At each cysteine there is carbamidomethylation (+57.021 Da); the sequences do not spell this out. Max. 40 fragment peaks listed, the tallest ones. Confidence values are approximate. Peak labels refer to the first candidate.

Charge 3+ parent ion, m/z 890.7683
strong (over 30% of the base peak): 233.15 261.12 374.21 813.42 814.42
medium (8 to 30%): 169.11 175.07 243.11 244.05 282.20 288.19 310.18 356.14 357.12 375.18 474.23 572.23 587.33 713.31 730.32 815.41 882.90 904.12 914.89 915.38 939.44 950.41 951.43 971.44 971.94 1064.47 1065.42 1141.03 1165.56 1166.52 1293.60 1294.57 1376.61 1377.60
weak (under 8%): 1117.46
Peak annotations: 813.42 = y6 | 233.15 = a2 | 814.42 = y6 iso1 | 374.21 = b3 | 261.12 = b2 | 950.41 = y7 | 474.23 = y3 | 1293.60 = y11 | 1165.56 = y9 | 587.33 = y4 | 1064.47 = y8 | 1166.52 = y9 iso1 | 175.07 = y1 | 971.44 = y16(2+) | 951.43 = y7 iso1 | 288.19 = y2 | 1377.60 = b11 | 375.18 = b3 iso1 | 1065.42 = y8 iso1 | 243.11 = b2-H2O | 356.14 = b3-H2O | 914.89 = y15(2+) | 730.32 = b6 | 713.31 = b6-NH3
ID: M(ox)LLENLIEEEM(ox)GATNHPELWLR
Certainty: very high, 99%
Other candidates: none close
PTMs: oxidation on M1 and oxidation on M11 | Monoisotopic mass: 2669.2829 Da | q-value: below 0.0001 | Protein's organism: Trichodesmium erythraeum | Measured neutral mass: 2669.283 Da

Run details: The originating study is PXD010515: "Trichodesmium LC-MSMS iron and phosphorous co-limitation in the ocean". This sample is of Trichodesmium erythraeum IMS101 origin. Sample conditions: strain: IMS101. The sample was digested using trypsin. Data acquired on Orbitrap Fusion. Fragment masses are of low resolution, good to about 0.5 m/z.